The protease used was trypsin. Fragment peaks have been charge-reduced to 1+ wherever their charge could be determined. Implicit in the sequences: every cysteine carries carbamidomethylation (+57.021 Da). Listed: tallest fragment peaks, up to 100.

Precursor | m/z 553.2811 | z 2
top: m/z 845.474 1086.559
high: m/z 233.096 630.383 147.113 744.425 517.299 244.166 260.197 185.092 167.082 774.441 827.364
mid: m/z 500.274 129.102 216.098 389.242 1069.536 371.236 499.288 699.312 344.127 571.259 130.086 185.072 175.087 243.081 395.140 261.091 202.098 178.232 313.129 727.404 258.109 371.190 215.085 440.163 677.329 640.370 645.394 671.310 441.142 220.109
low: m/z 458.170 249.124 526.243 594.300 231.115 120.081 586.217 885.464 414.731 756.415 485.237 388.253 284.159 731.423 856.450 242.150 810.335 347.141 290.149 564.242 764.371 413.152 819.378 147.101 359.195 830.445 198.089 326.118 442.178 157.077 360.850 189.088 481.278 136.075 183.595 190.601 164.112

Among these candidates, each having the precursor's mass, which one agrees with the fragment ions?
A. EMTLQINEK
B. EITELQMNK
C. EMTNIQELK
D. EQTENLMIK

Choice C (EMTNIQELK).

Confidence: 0.99
Marked peaks:
147.113 y1
260.197 y2
389.242 y3
517.299 y4
630.383 y5
744.425 y6
845.474 y7
261.091 b2
129.102 y1-H2O
130.086 y1-NH3
499.288 y4-H2O
500.274 y4-NH3
727.404 y6-NH3
414.731 y7-NH3^2
243.081 b2-H2O
344.127 b3-H2O
458.170 b4-H2O
571.259 b5-H2O
699.312 b6-H2O
233.096 a2
198.089 internal TN-H2O
216.098 internal TN
242.150 internal IQ
258.109 internal QE
347.141 internal MTN
485.237 internal NIQE